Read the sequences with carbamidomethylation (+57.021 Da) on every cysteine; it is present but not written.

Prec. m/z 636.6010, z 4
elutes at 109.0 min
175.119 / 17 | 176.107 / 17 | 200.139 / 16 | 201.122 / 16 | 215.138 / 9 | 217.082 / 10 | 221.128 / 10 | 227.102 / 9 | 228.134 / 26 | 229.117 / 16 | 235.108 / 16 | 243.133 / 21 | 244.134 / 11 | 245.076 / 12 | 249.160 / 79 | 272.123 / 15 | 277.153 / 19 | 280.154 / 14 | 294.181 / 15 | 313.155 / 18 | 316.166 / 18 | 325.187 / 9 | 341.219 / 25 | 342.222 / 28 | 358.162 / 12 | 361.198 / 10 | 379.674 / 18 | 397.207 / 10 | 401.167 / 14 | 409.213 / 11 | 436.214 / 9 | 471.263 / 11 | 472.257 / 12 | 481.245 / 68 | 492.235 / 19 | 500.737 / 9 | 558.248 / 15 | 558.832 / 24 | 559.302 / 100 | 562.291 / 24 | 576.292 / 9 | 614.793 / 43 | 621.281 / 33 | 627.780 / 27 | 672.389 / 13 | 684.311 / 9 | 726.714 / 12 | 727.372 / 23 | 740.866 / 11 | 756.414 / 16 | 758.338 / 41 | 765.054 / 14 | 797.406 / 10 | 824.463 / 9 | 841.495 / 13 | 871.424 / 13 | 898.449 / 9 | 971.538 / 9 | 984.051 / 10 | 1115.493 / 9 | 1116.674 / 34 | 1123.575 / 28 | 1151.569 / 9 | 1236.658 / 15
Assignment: YIATQEEVDKHLPEILELFKK [60%]
Neutral mass: 2542.375 Da
Annotation:
249.160  a2+
277.153  b2+
558.832  y9++
756.414  y19+++
984.051  y16++
1116.674  y9+

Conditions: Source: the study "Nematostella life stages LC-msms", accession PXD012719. The sample comes from Nematostella vectensis. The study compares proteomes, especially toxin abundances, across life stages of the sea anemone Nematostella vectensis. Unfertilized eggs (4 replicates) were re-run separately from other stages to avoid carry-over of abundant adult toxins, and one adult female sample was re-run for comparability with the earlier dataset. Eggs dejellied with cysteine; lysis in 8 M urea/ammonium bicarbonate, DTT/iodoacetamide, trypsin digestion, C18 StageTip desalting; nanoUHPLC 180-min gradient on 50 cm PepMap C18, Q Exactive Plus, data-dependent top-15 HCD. Protease for the digest: trypsin. MS2 fragmentation method: HCD.